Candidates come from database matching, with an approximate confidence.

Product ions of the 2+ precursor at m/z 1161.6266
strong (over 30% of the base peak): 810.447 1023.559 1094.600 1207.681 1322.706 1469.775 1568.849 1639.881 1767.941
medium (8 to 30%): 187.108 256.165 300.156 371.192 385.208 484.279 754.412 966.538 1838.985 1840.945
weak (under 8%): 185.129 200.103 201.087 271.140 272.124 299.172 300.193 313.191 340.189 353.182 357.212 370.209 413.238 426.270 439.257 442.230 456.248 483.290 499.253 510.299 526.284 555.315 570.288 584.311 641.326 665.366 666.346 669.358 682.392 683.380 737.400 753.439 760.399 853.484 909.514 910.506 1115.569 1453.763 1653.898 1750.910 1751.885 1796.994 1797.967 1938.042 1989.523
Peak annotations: [(187.108, "y_2 +PA"), (300.193, "y_3 +L"), (526.284, "y_5 +PE"), (682.392, "y_6 +R"), (810.447, "y_8 +GA"), (909.514, "y_9 +V"), (966.538, "y_10 +G"), (1023.559, "y_11 +G"), (1094.600, "y_12 +A"), (1207.681, "y_13 +L"), (1322.706, "y_14 +D"), (1469.775, "y_15 +F"), (1568.849, "y_16 +V"), (1639.881, "y_17 +A"), (1767.941, "y_18 +Q"), (1838.985, "y_19 +A"), (1938.042, "y_20 +V"), (185.129, "b_2 +LA"), (256.165, "b_3 +A"), (385.208, "b_4 +E"), (484.279, "b_5 +V"), (555.315, "b_6 +A"), (683.380, "b_7 +Q"), (754.412, "b_8 +A"), (853.484, "b_9 +V"), (1115.569, "b_11 +FD"), (1796.994, "b_19"), (1750.910, "y_18-NH3"), (665.366, "b_7-H2O"), (666.346, "b_7-NH3"), (357.212, "a_4"), (200.103, "int AQ"), (201.087, "int AE"), (271.140, "int AQA"), (272.124, "int AAE"), (299.172, "int VAQ"), (300.156, "int AEV"), (340.189, "int PEL"), (370.209, "int VAQA"), (371.192, "int AAEV")]
Match: LAAEVAQAVFDLAGGVGARPELPA
Conf.: 99%
Mods: none
Share of listed intensity explained: 91%
Bonds covered: 19 of 23
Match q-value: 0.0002
Species: Trichoplusia ni

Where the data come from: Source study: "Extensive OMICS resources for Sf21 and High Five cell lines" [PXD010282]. Organisms in this study: Spodoptera frugiperda and Trichoplusia ni. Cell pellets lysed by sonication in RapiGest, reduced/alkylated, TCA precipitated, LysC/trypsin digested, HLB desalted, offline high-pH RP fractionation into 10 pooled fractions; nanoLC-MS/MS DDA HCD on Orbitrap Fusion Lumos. Sample details: strain: High Five; material: cells; extract: tryptic peptides, high pH reversed-phase prefractionated; method: MaxQuant Andromeda peak list, HCD FTMS. Enzyme used for proteolysis: trypsin. Peaks come from MaxQuant's processed lists, in which most multiply charged fragments are given as 1+.